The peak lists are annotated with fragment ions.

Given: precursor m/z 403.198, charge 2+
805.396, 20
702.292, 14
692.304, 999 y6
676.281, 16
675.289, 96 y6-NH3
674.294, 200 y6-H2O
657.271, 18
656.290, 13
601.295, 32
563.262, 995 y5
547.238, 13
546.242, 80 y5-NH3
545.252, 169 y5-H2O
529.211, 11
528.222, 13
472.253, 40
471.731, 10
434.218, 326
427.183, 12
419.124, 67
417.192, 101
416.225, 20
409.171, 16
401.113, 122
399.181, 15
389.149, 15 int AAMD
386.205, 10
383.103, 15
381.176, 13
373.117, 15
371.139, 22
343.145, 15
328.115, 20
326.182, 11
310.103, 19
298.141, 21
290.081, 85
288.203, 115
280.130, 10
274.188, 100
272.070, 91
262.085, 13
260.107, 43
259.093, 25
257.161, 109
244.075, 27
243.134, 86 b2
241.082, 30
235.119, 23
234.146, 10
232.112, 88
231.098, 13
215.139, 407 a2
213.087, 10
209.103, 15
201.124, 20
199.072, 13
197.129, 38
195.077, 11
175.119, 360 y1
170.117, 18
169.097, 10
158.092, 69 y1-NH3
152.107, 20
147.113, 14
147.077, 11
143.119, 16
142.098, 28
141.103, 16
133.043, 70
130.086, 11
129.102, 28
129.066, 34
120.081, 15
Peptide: IEAAMDR
Confidence in the match: 25%
Competing matches: LEEAGMR (confidence 5%)
Observed mass: 804.381 Da

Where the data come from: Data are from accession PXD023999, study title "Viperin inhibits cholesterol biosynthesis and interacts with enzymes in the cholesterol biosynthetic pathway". The sample was obtained from Homo sapiens. Sample conditions: strain: HEK293T; material: cells; genotype: 3x-FLAG-viperin overexpression; treatment: anti-FLAG pull-down; extract: anti-FLAG immunoprecipitation. Proteolysis was carried out with trypsin. Fragmentation was carried out by HCD, with Orbitrap Fusion as the instrument.